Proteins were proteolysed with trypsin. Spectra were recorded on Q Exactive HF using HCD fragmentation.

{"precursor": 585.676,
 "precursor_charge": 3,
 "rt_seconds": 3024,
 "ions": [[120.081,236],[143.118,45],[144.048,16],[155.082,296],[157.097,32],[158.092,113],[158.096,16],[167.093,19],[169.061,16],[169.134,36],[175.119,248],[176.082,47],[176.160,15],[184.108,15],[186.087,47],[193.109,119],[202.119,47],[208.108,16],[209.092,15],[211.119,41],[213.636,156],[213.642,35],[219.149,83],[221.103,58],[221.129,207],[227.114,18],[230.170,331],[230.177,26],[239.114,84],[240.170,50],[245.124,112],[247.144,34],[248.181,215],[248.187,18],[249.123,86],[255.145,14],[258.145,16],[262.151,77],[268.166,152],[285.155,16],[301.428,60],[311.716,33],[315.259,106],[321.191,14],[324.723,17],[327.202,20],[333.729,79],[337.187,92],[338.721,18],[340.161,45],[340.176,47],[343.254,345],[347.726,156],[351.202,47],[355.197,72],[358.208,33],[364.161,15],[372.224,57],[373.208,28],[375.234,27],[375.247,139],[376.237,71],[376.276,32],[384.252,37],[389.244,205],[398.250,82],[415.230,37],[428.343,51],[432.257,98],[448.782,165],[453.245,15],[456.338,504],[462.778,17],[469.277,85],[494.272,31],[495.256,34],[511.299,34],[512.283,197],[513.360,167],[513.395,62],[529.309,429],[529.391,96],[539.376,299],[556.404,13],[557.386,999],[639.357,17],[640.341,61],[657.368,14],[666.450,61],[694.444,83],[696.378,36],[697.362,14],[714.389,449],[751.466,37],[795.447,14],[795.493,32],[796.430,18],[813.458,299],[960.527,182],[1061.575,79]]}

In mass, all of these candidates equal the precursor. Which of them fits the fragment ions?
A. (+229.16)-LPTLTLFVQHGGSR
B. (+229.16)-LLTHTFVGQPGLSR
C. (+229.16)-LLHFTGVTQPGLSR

(B)
Series b and y, matched ions: 3 for A, 17 for B and 8 for C.

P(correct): 99%
Ions assigned: 557.386 b3, 456.338 b2, 714.389 y7, 529.309 y5, 343.254 b1, 230.170 tag ion, 539.376 b3-H2O, 813.458 y8, 155.082 internal PG, 175.119 y1, 120.081 Imm-F, 221.129 internal TF-CO, 389.244 b5-H2O++, 512.283 y5-NH3, 960.527 y9, 347.726 b4++, 268.166 internal PGL, 158.092 y1-NH3, 245.124 y2-NH3, 315.259 a1, 432.257 y4, 529.391 a3, 249.123 internal TF, 239.114 internal TH, 694.444 b4, 219.149 internal FV-CO, 398.250 b5++, 1061.575 y10, 262.151 y2, 355.197 internal PGLS, 666.450 a4, 640.341 y6-NH3, 221.103 internal TH-H2O, 428.343 a2, 186.087 internal GQ, 340.161 internal THT, 211.119 internal TH-CO, 415.230 y4-NH3, 696.378 y7-H2O, 247.144 internal FV, 511.299 y5-H2O, 358.208 y3-NH3, 795.493 b5, 157.097 internal VG, 375.234 y3, 338.721 b4-H2O++, 796.430 y8-NH3, 639.357 y6-H2O, 462.778 b6-H2O++, 285.155 internal VGQ, 258.145 internal GLS, 453.245 internal LTHT, 795.447 y8-H2O, 657.368 y6, 697.362 y7-NH3